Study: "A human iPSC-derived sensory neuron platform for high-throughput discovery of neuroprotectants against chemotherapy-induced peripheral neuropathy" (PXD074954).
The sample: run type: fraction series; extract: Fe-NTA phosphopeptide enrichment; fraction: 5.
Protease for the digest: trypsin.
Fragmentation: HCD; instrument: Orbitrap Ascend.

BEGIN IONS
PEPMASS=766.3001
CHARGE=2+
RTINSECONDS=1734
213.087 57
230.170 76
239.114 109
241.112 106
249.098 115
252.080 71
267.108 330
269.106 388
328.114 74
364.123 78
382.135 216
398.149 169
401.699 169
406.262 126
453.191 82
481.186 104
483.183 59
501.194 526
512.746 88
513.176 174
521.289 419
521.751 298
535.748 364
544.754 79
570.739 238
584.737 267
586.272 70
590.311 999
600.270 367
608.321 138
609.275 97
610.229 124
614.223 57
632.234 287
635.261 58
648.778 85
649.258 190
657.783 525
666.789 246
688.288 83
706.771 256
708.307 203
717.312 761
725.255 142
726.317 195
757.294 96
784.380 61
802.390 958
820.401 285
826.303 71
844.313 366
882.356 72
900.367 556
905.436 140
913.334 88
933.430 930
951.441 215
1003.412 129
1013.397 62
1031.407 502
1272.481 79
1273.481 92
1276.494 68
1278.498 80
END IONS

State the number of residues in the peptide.
It contains 10 residues.

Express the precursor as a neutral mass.
By the relation M = (m/z − 1.00728) × 2, M is 1530.586 Da.

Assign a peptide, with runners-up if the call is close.
[TMTpro]-TDS[Phospho]PDMHEDT
Estimated confidence: 99%

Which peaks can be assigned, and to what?
213.087 PD internal
239.114 HE-CO internal
241.112 MH-CO internal
249.098 HE-H2O internal
267.108 HE internal
269.106 MH internal
364.123 HED-H2O internal
382.135 HED internal
398.149 MHE internal
406.262 b1
481.186 PDMH internal
483.183 y4-H2O
501.194 y4
513.176 DMHE internal
521.289 b2
535.748 b7-H3PO4^2+
584.737 b7^2+
590.311 b3-H3PO4
600.270 b8-H3PO4^2+
610.229 PDMHE internal
614.223 y5-H2O
632.234 y5
649.258 b8^2+
657.783 b9-H3PO4^2+
688.288 b3
706.771 b9^2+
717.312 p-H3PO4^2+
725.255 PDMHED internal
757.294 p-H2O^2+
802.390 b5-H3PO4
826.303 y7-H2O
844.313 y7
882.356 b5-H2O
900.367 b5
913.334 y8-H3PO4
933.430 b6-H3PO4
1003.412 a6
1013.397 b6-H2O
1031.407 b6